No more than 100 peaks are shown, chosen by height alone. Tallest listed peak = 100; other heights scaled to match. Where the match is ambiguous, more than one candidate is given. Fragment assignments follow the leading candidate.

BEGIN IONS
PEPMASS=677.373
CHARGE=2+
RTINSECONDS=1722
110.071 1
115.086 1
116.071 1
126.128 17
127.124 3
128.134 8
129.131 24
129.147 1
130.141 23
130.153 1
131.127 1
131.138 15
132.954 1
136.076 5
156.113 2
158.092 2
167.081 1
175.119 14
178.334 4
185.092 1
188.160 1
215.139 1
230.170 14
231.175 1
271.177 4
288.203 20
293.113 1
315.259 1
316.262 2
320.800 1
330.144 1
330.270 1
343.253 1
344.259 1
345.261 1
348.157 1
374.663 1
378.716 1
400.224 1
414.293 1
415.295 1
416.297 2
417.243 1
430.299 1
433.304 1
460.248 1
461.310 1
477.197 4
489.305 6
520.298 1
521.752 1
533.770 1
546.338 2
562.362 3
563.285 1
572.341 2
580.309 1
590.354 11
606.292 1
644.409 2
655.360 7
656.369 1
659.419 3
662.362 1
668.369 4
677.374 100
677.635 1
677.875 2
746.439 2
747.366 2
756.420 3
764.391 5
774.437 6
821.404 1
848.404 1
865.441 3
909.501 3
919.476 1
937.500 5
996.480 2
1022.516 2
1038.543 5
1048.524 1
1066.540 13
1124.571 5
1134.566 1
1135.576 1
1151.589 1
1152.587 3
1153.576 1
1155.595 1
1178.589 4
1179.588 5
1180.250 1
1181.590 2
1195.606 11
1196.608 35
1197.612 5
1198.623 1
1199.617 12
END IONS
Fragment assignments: reporter (126.128), reporter (127.124), reporter (128.134), reporter (129.131), reporter (130.141), reporter (131.138), immonium Y (136.076), y1-17 (158.092), internal PS-18 (167.081), y1 (175.119), internal PS (185.092), whole tag (230.170), whole tag 13C (231.175), y2-17 (271.177), y2 (288.203), internal YE (293.113), internal PSY-18 (330.144), a1 (330.270), internal PSY (348.157), b5-18(2+) (378.716), y3 (417.243), b6-18(2+) (460.248), a2 (461.310), internal PSYE (477.197), b2 (489.305), b7(2+) (533.770), a3 (562.362), y4-17 (563.285), b3-18 (572.341), y4 (580.309), b3 (590.354), precursor-18(2+) (668.369), precursor(2+) (677.374), precursor(2+) 13C (677.875), a5 (746.439), y6-17 (747.366), b5-18 (756.420), y6 (764.391), b5 (774.437), y7 (865.441), a6 (909.501), b6 (937.500), y8 (996.480), a7 (1038.543), b7-18 (1048.524), b7 (1066.540)
Sequence: [TMT6plex]-KMTPSYEIR (75%); K[TMT6plex]MTPSYEIR (15%)
From protein: ATP-dependent RNA helicase A (DHX9, Q08211) | Protein positions: 16-24 | Neutral mass: 1352.731 Da

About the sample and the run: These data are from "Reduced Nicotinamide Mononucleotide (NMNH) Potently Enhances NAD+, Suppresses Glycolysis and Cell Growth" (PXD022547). Source species: Homo sapiens. Conditions of this sample: material: cultured cells. The protease here was trypsin. Precursors were fragmented using HCD; instrument: Orbitrap Fusion Lumos.